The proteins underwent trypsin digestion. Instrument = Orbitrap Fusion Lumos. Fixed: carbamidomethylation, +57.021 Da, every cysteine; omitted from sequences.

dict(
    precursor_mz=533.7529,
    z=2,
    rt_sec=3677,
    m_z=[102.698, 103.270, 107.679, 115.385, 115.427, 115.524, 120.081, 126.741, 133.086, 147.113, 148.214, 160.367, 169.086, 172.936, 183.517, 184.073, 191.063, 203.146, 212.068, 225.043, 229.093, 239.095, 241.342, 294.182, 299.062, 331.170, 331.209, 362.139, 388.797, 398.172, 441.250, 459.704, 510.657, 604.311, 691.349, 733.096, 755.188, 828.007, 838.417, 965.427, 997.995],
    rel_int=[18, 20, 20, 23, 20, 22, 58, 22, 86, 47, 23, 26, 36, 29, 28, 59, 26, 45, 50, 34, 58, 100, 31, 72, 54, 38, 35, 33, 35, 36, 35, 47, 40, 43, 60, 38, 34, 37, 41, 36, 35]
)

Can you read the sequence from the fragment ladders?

Precursor record: m/z 533.7529 | charge 2+ | neutral mass 1065.491 Da.

y ions: C-terminus first, starting mass water plus a proton (19.018):
y1 147.113: +128.095 = K
y2 294.182: +147.069 = F
y3 441.250: +147.068 = F
y4 604.311: +163.061 = Y
y5 691.349: +87.038 = S
y6 838.417: +147.068 = F
From the final y ion to the whole peptide (MH+): 228.08 = a gap, perhaps M + P, or N + N

So far the sequence reads <gap 228.08>FSYFFK, with masses in place of the unread parts.

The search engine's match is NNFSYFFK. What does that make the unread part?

Gap 228.08 -> NN (228.086)
The whole peptide comes to 1065.492 Da, against 1065.491 measured.

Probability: 99%
Matched peaks: immonium F (120.081); y1 (147.113); b2-NH3 (212.068); b2 (229.093); y2 (294.182); internal FSY (398.172); y3 (441.250); y4 (604.311); y5 (691.349); y6 (838.417)